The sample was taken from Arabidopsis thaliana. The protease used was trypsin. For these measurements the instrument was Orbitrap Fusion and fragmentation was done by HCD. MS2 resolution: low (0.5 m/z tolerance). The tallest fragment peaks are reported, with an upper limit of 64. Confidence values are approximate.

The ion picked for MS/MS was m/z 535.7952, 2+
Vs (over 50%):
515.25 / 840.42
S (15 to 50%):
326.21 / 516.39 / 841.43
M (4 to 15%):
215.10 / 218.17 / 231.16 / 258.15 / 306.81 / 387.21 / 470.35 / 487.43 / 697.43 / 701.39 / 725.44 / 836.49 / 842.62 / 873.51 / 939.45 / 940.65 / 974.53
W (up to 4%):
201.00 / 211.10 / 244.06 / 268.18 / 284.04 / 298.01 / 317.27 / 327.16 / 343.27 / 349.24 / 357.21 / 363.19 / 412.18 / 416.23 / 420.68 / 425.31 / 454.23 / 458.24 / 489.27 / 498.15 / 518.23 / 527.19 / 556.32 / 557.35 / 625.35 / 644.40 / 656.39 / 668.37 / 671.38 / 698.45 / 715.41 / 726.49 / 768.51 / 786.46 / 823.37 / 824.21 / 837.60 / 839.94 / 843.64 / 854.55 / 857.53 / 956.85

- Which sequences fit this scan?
  * RTEQPLDVL	almost certain

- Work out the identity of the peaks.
  - 231.16: y2
- 258.15: b2
- 306.81: b5²⁺
- 387.21: b3
- 498.15: b4-NH3
- 515.25: b4
- 516.39: b4+i
- 697.43: a6
- 725.44: b6
- 726.49: b6+i
- 823.37: b7-NH3
- 840.42: b7
- 841.43: b7+i
- 939.45: b8

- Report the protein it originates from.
  Protochlorophyllide reductase C, chloroplastic (PORC, O48741), residues 163 to 171; number of other genes with the same peptide: 1.